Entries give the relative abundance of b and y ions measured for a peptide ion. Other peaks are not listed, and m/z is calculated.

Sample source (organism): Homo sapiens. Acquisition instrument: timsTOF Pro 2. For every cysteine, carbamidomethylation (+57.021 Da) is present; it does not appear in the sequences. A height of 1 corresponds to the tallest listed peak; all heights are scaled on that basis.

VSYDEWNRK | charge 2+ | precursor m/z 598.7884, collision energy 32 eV
465.198; 0.768 "b4"
603.336; 0.703 "y4"
732.379; 0.232 "y5"
847.406; 1.000 "y6"
1010.469; 0.458 "y7"
1097.501; 0.658 "y8"

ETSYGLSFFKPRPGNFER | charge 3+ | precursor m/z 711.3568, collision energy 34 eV
318.130; 0.593 "b3"
481.193; 0.346 "b4"
486.754; 1.000 "y8++"
538.214; 0.104 "b5"
550.802; 0.714 "y9++"
629.311; 0.923 "b11++"
697.870; 0.593 "y11++"
741.386; 0.681 "y12++"
797.928; 0.593 "y13++"
826.439; 0.527 "y14++"
907.970; 0.637 "y15++"
951.487; 0.604 "y16++"
979.476; 0.566 "b17++"
1002.010; 0.461 "y17++"

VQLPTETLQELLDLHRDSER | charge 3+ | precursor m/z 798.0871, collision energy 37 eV
391.194; 1.000 "y3"
438.271; 0.511 "b4"
456.736; 1.000 "y7++"
1026.521; 0.733 "y17++"
1027.492; 0.214 "y8"
1083.063; 0.588 "y18++"
1139.594; 0.221 "b10"

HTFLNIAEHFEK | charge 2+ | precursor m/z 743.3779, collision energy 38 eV
239.114; 1.000 "b2"
423.224; 0.710 "y3"
613.309; 0.591 "b5"
760.362; 0.373 "y6"
926.473; 0.554 "b8"
987.489; 0.394 "y8"
1063.532; 0.311 "b9"
1100.573; 0.207 "y9"
1348.690; 0.627 "y11"

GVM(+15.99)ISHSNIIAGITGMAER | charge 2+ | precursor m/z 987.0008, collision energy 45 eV
304.162; 0.836 "y2"
375.199; 1.000 "y3"
641.308; 0.639 "b6"
664.308; 0.951 "y6"
834.414; 0.795 "y8"
842.383; 0.705 "b8"
905.451; 0.074 "y9"
955.467; 0.680 "b9"
1131.619; 0.082 "y11"
1332.694; 0.574 "y13"

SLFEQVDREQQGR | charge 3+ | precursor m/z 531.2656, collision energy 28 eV
201.123; 0.342 "b2"
494.252; 0.930 "y8++"
558.281; 0.975 "y9++"
622.803; 0.854 "y10++"
696.337; 1.000 "y11++"
704.361; 0.690 "b6"

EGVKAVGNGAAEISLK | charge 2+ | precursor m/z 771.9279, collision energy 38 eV
414.235; 0.576 "b4"
485.272; 1.000 "b5"
584.340; 0.364 "b6"
788.451; 0.522 "y8"
959.516; 0.571 "y10"
1058.584; 0.717 "y11"
1129.621; 0.408 "y12"